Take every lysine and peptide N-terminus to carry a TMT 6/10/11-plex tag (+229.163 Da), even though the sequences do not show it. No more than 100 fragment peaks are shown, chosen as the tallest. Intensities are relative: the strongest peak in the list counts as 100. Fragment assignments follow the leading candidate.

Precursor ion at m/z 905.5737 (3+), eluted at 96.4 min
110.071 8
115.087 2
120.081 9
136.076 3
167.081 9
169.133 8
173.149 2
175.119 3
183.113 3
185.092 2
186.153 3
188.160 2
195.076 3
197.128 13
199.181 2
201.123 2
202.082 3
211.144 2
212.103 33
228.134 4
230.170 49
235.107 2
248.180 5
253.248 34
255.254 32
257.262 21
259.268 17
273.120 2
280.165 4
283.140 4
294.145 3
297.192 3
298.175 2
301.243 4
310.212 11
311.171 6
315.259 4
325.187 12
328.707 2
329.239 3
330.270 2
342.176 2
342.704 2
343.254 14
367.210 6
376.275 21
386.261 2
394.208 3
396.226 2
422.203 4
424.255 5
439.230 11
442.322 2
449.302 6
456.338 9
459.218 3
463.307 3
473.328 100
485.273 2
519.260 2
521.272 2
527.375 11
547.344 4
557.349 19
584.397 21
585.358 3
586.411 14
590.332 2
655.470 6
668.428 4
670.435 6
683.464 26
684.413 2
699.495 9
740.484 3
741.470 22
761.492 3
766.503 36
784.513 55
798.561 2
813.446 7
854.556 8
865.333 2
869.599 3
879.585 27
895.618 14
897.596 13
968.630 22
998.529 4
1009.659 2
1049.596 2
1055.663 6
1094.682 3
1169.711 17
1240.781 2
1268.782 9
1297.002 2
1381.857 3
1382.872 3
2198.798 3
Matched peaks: y1 +K at 376.275, y2 +P at 473.328, y3 +L at 586.411, y4 +L at 699.495, y5 +V at 798.561, y6 +P at 895.618, y7 +N at 1009.659, b1 +L at 343.254, b2 +L at 456.338, b3 +A at 527.375, b4 +G at 584.397, b5 +V at 683.464, b6 +T at 784.513, b7 +I at 897.596, b8 +A at 968.630, b9 +S at 1055.663, b11 +GG at 1169.711, b12 +V at 1268.782, b13 +L at 1381.857, b6-H2O at 766.503, b7-H2O at 879.585, a1 at 315.259, a5 at 655.470, a7 at 869.599, a12 at 1240.781, internal PV-CO at 169.133, internal VT-H2O at 183.113, internal PV at 197.128, internal VT at 201.123, internal SGG at 202.082, internal LP at 211.144, internal PN at 212.103, internal NI at 228.134, internal ASGG at 273.120, internal VLP at 310.212, internal NPV at 311.171, internal LPN at 325.187, internal NIN at 342.176, internal VLPN at 424.255, internal PNIN at 439.230, intact tag at 230.170, b13 iso1 at 1382.872
Suggested sequence: LLAGVTIASGGVLPNINPVLLPK
Match confidence: 75%

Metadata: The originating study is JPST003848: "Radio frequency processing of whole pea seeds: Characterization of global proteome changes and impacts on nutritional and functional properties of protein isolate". Sample species: Lathyrus oleraceus subsp. oleraceus. Sample conditions: material: seed protein isolate. Protein cleavage by trypsin. Spectra were acquired on Q Exactive.